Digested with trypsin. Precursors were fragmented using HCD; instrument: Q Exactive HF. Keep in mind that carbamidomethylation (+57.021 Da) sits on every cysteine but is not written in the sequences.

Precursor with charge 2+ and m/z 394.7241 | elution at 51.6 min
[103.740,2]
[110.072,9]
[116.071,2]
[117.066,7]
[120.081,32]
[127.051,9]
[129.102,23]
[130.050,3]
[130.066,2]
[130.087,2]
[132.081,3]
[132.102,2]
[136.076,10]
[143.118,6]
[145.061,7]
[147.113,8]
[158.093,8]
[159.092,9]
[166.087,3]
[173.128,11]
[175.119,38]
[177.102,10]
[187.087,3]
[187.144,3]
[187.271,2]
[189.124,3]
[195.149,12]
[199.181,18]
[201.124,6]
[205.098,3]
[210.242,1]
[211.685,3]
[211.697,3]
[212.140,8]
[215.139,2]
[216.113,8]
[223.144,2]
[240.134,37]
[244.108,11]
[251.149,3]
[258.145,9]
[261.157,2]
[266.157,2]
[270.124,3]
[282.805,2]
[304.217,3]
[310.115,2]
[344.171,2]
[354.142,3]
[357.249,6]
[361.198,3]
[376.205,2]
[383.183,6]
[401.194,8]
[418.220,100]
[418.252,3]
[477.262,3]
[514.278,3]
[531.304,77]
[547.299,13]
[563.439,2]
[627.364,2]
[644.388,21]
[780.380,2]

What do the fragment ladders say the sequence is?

Precursor neutral mass is 787.434 Da (m/z 394.7241, charge state 2+).

y ladder (C-terminus first), start = water + proton (19.018):
y1 175.119: +156.101 = R
y2 361.198: +186.079 = W
y3 418.220: +57.022 = G
y4 531.304: +113.084 = L/I
y5 644.388: +113.084 = L/I
The gap from the last y ion to the whole peptide (MH+) is 144.05, which corresponds to a gap consistent with G + S

b series from the N-terminal end, starting value H+ (1.007):
b2 145.061: +144.054 = a gap consistent with G + S
b3 258.145: +113.084 = L/I

The steps fix <gap 144.054>LLGWR, where a mass stands for residues that they leave open. Leu and Ile weigh the same, so both are written L.

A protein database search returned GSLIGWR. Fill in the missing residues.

144.054: GS, 144.053 by calculation
Peptide mass: 787.434 Da (calculated).

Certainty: 0.99
Ion assignments:
175.119  y1 +R
361.198  y2 +W
418.220  y3 +G
531.304  y4 +I
266.157  y4++
644.388  y5 +L
145.061  b2 +GS
258.145  b3 +L
158.093  y1-NH3
344.171  y2-NH3
401.194  y3-NH3
514.278  y4-NH3
627.364  y5-NH3
127.051  b2-H2O
240.134  b3-H2O
117.066  a2
173.128  internal-SL-CO
201.124  internal-SL
216.113  internal-GW-CO
244.108  internal-GW
159.092  immonium W